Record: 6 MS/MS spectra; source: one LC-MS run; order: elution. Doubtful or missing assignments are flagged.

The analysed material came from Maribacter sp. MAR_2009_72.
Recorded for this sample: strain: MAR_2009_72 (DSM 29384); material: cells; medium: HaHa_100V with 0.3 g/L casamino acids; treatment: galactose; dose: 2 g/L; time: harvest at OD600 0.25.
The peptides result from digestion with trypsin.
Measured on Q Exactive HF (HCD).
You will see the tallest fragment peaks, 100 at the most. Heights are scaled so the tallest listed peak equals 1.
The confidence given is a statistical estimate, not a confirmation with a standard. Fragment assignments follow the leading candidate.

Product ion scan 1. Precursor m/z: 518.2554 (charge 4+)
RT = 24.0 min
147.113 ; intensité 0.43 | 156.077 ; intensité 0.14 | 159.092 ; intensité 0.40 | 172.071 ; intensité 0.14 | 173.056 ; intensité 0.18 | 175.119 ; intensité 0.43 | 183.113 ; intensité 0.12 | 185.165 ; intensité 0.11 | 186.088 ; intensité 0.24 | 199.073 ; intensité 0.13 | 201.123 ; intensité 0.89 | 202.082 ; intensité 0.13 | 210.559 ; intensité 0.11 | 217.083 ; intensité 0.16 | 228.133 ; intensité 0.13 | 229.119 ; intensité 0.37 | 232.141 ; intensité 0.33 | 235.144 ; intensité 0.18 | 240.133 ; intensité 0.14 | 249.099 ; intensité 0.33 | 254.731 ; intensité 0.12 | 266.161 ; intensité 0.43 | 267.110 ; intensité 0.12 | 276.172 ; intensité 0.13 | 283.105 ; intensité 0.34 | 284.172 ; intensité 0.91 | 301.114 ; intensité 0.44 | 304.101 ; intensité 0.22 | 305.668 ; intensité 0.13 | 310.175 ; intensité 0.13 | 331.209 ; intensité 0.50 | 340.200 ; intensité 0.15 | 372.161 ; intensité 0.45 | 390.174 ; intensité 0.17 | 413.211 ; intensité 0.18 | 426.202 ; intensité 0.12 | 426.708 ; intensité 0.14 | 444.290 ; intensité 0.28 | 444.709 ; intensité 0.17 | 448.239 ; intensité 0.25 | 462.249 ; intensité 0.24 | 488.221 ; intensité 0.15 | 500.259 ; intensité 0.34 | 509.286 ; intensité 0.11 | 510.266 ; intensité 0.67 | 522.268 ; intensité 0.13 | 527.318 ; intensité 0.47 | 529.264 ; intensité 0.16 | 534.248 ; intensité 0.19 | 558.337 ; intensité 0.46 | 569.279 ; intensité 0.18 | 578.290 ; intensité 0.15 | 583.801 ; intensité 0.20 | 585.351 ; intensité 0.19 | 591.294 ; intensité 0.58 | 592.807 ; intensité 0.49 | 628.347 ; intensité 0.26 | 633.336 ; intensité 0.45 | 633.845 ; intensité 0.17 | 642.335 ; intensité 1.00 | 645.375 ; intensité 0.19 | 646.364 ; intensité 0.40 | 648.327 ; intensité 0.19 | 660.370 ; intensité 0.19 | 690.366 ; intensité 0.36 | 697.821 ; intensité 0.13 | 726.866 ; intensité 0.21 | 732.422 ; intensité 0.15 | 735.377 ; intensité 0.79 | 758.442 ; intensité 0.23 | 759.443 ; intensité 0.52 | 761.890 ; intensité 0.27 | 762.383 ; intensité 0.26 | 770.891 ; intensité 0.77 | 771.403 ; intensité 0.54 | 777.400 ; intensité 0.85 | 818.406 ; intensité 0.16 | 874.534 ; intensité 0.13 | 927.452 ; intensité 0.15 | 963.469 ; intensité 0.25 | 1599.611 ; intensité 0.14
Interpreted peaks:
147.113 → y1
284.172 → y2
413.211 → y3
628.347 → y5
927.452 → y8
592.807 → y10(2+)
642.335 → y11(2+)
735.377 → y12(2+)
770.891 → y13(2+)
229.119 → b2
266.161 → y2-H2O
305.668 → y5-H2O(2+)
583.801 → y10-H2O(2+)
633.336 → y11-H2O(2+)
726.866 → y12-NH3(2+)
761.890 → y13-H2O(2+)
762.383 → y13-NH3(2+)
201.123 → a2
301.114 → int DGQ
159.092 → immonium W
Ranked matches:
- VEDGQAWVTRPSDSKEHK as its M+1 isotope (confidence 0.95)
Modified residues: none; Chemical formula: C88H137N27O31; Monoisotopic mass: 2067.9974 Da; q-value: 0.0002; Order not shown by the fragments: V1-E2, D3-Q5, T9-R10, P11-D13, S14-K15

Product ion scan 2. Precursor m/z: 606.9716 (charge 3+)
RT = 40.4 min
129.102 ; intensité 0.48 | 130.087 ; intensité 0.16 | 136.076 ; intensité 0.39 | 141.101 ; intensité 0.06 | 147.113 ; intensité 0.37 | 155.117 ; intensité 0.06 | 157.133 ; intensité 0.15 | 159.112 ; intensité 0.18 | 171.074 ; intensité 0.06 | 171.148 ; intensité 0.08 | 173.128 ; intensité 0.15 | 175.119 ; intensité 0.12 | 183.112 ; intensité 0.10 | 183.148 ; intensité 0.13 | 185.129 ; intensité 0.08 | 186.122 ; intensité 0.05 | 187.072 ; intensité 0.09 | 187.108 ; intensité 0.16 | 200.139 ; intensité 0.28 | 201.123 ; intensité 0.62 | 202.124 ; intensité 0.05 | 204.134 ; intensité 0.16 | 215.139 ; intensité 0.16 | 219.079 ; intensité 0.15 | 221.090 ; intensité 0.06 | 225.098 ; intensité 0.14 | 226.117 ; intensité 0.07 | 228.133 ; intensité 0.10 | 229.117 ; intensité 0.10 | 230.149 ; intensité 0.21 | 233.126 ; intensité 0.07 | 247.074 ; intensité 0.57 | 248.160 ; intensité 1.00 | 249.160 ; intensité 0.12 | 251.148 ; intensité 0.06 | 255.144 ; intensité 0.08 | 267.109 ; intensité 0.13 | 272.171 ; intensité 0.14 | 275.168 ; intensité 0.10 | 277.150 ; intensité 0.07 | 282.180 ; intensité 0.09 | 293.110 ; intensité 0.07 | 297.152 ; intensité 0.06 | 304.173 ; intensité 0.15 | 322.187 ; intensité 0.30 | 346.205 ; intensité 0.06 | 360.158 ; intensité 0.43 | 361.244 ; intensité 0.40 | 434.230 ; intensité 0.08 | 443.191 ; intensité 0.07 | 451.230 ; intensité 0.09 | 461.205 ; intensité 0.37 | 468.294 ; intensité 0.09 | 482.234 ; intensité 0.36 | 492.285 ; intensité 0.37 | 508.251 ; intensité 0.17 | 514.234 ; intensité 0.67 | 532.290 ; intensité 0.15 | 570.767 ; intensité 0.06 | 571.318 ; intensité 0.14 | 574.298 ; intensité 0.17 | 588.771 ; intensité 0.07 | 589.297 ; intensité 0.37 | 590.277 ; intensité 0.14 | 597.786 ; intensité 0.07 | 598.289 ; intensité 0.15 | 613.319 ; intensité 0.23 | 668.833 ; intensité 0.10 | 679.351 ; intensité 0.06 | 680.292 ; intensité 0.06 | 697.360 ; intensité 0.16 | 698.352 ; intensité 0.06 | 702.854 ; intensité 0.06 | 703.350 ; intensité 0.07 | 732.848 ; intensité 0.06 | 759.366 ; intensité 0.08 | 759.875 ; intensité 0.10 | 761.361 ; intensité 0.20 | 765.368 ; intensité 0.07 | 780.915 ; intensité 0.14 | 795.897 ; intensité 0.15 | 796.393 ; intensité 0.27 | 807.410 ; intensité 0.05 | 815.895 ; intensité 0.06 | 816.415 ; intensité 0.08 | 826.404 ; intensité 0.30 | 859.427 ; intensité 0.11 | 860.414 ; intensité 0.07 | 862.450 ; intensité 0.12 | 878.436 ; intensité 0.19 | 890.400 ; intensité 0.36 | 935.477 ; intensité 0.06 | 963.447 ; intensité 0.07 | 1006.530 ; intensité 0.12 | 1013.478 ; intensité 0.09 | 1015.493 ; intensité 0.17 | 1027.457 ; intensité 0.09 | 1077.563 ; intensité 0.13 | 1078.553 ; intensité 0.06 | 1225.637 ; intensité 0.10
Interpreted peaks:
147.113 → y1
935.477 → y7
1006.530 → y8
1077.563 → y9
702.854 → y12(2+)
795.897 → y14(2+)
229.117 → b2
129.102 → y1-H2O
130.087 → y1-NH3
201.123 → a2
703.350 → y12(2+)+i
796.393 → y14(2+)+i
Ranked matches:
- N[Deamidated]IGEAQQAAQQEFQKK (confidence 0.40)
- NIGEAQ[Deamidated]QAAQQEFQKK (confidence 0.10)
- NIGEAQQ[Deamidated]AAQQEFQKK (confidence 0.05)

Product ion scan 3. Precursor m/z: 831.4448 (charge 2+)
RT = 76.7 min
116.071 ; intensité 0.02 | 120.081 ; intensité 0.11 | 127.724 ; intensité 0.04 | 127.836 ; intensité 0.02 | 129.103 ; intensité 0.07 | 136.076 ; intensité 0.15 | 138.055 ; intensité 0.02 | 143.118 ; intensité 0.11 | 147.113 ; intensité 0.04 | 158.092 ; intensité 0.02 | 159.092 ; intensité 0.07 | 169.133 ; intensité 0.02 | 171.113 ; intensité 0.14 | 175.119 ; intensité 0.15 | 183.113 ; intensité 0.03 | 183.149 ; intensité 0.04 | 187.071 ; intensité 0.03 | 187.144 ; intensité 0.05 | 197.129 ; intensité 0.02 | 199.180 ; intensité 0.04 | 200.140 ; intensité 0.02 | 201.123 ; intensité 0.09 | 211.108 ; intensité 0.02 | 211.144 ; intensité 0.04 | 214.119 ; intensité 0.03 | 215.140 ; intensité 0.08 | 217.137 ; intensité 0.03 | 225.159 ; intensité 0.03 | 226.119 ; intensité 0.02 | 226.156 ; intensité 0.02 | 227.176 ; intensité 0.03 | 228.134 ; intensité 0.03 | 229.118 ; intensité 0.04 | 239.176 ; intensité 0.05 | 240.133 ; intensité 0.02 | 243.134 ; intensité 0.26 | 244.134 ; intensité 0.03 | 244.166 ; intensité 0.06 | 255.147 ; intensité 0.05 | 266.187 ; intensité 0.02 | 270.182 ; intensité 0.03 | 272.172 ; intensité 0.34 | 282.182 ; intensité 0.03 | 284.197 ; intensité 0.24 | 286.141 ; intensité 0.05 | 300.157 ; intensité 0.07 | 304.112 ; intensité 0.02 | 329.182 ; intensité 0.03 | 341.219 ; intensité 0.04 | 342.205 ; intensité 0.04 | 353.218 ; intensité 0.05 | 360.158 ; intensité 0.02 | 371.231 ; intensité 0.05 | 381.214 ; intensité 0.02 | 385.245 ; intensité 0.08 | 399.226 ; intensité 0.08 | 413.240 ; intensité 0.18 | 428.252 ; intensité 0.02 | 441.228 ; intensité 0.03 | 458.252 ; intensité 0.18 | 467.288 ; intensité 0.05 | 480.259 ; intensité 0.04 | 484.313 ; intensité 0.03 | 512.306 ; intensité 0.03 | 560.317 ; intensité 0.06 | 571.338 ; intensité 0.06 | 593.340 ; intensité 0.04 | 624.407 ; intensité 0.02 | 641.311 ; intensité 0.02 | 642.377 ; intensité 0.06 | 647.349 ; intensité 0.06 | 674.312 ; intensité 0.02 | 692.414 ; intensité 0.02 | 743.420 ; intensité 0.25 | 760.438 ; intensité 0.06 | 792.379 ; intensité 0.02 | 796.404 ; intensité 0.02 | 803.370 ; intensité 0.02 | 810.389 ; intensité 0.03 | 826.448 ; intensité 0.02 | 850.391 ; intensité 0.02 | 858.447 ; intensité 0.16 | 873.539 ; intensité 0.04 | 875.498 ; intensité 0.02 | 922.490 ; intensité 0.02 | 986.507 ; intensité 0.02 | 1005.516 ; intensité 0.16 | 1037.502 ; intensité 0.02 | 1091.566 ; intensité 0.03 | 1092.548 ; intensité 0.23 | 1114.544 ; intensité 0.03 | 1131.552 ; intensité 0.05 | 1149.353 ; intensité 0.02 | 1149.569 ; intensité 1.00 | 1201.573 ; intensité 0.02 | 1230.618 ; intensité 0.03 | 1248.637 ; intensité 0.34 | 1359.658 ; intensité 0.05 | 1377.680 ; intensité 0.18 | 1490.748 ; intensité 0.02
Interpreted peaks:
175.119 → y1
272.172 → y2
458.252 → y3
571.338 → y4
642.377 → y5
743.420 → y6
858.447 → y7
1005.516 → y8
1092.548 → y9
1149.569 → y10
1248.637 → y11
1377.680 → y12
171.113 → b2
284.197 → b3
413.240 → b4
512.306 → b5
158.092 → y1-NH3
255.147 → y2-NH3
441.228 → y3-NH3
1131.552 → y10-H2O
1230.618 → y11-H2O
1359.658 → y12-H2O
266.187 → b3-H2O
143.118 → a2
385.245 → a4
484.313 → a5
199.180 → int LI-CO
201.123 → int EV-CO
211.108 → int EV-H2O
215.140 → int IE-CO
227.176 → int LI
229.118 → int EV
243.134 → int IE
286.141 → int EVG
342.205 → int IEV
399.226 → int IEVG
120.081 → immonium F
159.092 → immonium W
Ranked matches:
- GLIEVGSFDTALWPR as its M+1 isotope (confidence 0.99)
Modified residues: none; Chemical formula: C77H117N19O22; Monoisotopic mass: 1659.8621 Da; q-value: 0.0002; Order not shown by the fragments: G1-L2

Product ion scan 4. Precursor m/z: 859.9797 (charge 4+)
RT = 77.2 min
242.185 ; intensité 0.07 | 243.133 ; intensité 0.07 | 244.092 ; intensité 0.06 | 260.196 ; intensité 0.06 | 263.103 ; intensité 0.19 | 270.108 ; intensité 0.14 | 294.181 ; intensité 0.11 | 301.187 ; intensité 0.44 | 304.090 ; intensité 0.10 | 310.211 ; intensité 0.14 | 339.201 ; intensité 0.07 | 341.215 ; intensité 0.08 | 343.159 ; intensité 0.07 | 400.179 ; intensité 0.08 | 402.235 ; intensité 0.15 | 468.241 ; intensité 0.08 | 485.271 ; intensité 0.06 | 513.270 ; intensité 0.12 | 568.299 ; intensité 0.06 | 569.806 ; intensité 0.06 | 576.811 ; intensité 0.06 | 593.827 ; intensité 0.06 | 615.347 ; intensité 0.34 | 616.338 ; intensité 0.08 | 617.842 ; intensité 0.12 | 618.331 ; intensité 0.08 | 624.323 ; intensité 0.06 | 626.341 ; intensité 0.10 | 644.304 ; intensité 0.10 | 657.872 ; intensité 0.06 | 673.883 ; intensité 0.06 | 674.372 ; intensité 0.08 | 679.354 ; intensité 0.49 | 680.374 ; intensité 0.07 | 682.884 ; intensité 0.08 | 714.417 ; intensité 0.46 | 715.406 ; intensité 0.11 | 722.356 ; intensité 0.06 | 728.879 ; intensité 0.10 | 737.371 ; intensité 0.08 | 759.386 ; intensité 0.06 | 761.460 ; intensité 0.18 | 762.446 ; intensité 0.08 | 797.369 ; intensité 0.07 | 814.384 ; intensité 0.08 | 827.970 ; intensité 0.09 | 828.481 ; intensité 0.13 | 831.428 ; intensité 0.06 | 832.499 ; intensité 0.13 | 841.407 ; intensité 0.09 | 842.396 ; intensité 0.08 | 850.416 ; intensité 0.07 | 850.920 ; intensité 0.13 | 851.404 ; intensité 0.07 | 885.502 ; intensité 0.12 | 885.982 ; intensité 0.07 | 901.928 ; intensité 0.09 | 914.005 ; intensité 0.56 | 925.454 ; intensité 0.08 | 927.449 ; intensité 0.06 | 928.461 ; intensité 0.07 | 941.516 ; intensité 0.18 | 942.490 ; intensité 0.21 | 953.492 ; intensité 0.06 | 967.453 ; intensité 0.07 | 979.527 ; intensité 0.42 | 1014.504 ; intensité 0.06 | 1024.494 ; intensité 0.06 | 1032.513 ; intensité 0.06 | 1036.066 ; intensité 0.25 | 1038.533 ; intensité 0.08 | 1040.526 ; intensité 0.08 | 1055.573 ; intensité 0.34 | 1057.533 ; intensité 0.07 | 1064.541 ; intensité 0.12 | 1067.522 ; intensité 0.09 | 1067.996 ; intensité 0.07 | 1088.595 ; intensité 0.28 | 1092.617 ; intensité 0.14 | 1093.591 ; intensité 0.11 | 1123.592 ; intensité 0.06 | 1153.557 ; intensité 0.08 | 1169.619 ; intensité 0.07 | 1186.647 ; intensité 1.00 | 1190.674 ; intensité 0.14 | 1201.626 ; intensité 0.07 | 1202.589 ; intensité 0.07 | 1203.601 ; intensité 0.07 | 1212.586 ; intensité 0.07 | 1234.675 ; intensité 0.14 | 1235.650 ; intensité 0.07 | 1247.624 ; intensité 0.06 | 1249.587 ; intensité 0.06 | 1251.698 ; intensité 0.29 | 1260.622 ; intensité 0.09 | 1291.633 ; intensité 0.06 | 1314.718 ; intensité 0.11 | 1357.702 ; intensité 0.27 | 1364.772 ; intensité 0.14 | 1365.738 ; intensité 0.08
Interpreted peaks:
260.196 → y2
761.460 → y6
832.499 → y7
1186.647 → y10
593.827 → y10(2+)
1314.718 → y11
657.872 → y11(2+)
714.417 → y12(2+)
827.970 → y14(2+)
885.502 → y15(2+)
914.005 → y16(2+)
979.527 → y17(2+)
1036.066 → y18(2+)
1092.617 → y19(2+)
1190.674 → y21(2+)
242.185 → b2
942.490 → b8
1055.573 → b9
576.811 → b10(2+)
1251.698 → b11
626.341 → b11(2+)
1364.772 → b12
682.884 → b12(2+)
1169.619 → y10-NH3
762.446 → y13-H2O(2+)
925.454 → b8-NH3
1038.533 → b9-NH3
568.299 → b10-NH3(2+)
1234.675 → b11-NH3
617.842 → b11-NH3(2+)
673.883 → b12-H2O(2+)
674.372 → b12-NH3(2+)
243.133 → int EL
244.092 → int EN
310.211 → int LPV
339.201 → int PIQ
341.215 → int LNL
343.159 → int DLN
485.271 → int KELN
615.347 → int PIQYL
Ranked matches:
- IKELNTENLPVILMGDLNLKPQEAPIQYLK as its M+2 isotope (confidence 0.99)
Modified residues: none; Chemical formula: C156H260N38O46S; Monoisotopic mass: 3433.8895 Da; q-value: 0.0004; Order not shown by the fragments: I1-K2, E3-N8, L17-N18, P21-E23, P25-Y28, L29-K30

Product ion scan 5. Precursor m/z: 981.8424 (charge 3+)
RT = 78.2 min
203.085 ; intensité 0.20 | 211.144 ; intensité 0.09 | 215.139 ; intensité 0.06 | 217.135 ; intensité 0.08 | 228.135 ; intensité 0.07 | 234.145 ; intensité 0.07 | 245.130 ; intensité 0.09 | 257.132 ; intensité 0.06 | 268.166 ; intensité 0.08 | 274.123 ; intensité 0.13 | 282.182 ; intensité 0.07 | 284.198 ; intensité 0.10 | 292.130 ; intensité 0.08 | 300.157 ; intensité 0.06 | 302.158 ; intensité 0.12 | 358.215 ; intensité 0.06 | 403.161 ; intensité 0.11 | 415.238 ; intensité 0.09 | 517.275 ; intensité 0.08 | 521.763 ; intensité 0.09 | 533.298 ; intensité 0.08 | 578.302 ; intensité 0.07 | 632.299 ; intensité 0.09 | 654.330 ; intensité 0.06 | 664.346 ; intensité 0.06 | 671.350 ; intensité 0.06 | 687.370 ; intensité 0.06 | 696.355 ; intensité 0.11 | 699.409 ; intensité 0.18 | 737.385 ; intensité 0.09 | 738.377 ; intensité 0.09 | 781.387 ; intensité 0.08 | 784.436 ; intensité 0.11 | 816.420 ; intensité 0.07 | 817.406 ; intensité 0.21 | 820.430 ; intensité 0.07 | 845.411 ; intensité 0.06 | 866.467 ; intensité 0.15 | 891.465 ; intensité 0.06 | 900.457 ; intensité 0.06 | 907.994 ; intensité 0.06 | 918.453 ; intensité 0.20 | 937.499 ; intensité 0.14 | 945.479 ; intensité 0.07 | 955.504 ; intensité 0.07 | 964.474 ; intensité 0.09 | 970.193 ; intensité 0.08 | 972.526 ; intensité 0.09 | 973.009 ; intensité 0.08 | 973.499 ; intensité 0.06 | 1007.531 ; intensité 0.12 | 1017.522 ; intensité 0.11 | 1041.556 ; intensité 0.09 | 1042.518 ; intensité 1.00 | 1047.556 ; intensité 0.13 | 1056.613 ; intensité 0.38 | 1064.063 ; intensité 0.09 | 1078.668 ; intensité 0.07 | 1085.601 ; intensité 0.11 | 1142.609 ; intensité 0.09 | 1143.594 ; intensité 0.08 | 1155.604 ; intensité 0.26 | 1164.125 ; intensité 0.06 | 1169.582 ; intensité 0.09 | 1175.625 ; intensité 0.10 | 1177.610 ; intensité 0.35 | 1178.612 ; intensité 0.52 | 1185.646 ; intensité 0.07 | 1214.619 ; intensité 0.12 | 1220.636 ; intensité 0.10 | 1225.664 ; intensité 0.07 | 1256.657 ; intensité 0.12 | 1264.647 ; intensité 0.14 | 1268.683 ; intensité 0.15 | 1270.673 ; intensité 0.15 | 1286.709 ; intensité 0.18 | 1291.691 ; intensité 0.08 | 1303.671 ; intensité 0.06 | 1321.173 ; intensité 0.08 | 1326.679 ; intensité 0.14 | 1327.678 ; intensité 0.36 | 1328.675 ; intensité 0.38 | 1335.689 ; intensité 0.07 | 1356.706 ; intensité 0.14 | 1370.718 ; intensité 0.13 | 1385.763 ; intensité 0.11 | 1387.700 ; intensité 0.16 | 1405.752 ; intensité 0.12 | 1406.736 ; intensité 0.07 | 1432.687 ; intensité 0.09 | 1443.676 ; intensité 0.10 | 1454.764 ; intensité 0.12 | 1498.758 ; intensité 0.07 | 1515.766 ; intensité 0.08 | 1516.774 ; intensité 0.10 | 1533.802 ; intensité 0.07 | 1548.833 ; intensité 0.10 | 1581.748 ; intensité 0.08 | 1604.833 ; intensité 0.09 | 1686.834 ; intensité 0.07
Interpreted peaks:
687.370 → y6
816.420 → y7
945.479 → y8
1042.518 → y9
521.763 → y9(2+)
1155.604 → y10
578.302 → y10(2+)
1268.683 → y11
820.430 → b8
891.465 → b9
1047.556 → b11
1175.625 → b13
1303.671 → b15
781.387 → b17(2+)
1064.063 → b22(2+)
1270.673 → b26(2+)
1017.522 → y20-H2O(2+)
1327.678 → y26-NH3(2+)
1405.752 → y28-NH3(2+)
1214.619 → b14-H2O
228.135 → int AGV
284.198 → int LGL
Ranked matches:
- DVGHIALNAGVGAGAEEILIPEENLGLDR as its M+1 isotope (confidence 0.90)
Modified residues: none; Chemical formula: C127H208N36O44; Monoisotopic mass: 2941.5145 Da; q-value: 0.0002; Order not shown by the fragments: D1-N8, G10-V11, G12-A13, G14-A15, N24-G26, L27-R29

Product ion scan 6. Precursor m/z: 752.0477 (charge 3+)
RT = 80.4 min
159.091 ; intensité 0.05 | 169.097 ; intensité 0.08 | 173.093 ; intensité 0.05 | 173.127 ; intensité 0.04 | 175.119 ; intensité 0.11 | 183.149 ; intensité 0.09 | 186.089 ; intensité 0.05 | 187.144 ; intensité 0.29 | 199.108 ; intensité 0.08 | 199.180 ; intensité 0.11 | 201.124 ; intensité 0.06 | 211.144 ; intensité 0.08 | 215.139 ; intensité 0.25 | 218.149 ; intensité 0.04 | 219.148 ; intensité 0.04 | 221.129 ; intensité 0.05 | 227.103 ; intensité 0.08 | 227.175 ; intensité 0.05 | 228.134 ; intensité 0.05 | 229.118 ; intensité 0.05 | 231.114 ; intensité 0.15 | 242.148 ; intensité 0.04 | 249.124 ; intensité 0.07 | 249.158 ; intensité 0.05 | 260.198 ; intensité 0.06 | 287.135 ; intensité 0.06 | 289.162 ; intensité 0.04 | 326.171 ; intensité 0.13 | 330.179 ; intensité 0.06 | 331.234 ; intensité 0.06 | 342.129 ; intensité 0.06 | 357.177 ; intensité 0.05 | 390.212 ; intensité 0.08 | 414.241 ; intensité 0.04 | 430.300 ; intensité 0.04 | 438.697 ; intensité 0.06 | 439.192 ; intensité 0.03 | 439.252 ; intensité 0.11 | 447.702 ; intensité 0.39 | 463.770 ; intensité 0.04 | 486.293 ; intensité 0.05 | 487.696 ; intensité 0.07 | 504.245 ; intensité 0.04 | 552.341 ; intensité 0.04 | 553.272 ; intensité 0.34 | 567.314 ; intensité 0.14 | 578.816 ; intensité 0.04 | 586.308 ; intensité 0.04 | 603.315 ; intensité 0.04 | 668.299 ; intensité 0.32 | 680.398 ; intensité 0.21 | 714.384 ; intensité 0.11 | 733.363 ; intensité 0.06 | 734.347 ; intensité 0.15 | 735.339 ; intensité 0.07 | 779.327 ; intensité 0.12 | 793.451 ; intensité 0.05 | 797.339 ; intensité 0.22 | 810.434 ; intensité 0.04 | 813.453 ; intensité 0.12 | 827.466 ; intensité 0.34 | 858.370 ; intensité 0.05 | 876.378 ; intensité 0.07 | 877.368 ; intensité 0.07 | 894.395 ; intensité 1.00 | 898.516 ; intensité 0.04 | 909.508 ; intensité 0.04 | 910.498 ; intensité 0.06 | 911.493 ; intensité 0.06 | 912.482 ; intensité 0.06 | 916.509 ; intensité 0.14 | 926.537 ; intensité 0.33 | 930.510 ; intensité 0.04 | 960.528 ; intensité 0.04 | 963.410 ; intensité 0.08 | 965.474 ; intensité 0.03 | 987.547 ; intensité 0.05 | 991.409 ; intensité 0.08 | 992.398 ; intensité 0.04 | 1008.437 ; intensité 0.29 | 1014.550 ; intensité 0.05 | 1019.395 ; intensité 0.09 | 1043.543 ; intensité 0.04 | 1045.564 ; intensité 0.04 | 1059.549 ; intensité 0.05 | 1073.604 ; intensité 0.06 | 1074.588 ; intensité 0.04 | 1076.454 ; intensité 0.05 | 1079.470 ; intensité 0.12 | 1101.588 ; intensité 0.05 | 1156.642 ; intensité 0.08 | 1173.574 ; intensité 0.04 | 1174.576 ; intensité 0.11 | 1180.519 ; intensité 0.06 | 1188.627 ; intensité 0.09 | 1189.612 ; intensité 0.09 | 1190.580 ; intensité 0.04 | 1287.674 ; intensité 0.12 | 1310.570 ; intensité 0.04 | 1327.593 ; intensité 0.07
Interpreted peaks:
175.119 → y1
289.162 → y2
390.212 → y3
553.272 → y4
668.299 → y5
797.339 → y6
894.395 → y7
447.702 → y7(2+)
1008.437 → y8
1079.470 → y9
1180.519 → y10
1327.593 → y11
211.144 → b2
439.252 → b4
552.341 → b5
680.398 → b6
827.466 → b7
926.537 → b8
1073.604 → b9
779.327 → y6-H2O
876.378 → y7-H2O
877.368 → y7-NH3
438.697 → y7-H2O(2+)
439.192 → y7-NH3(2+)
991.409 → y8-NH3
1310.570 → y11-NH3
810.434 → b7-NH3
909.508 → b8-NH3
1156.642 → b10-H2O
183.149 → a2
173.093 → int TA
186.089 → int AN
199.108 → int PE-CO
201.124 → int LD-CO
221.129 → int FT-CO
227.103 → int PE
229.118 → int LD
231.114 → int FT-H2O
242.148 → int LQ
249.124 → int FT
287.135 → int TAN
326.171 → int PLD
342.129 → int PED
357.177 → int DLQ
504.245 → int DLQF
567.314 → int PLDLQ
714.384 → int PLDLQF
Ranked matches:
- LPLDLQFVFTANPEDYTNR as its M+1 isotope (confidence 0.85)
- LPLDIQFVFTANPEDYTNR as its M+1 isotope (confidence 0.15)
These differ only by I and L, which have the same mass.
Modified residues: none; Chemical formula: C103H153N25O32; Monoisotopic mass: 2252.1113 Da; Order not shown by the fragments: L1-P2, L3-D4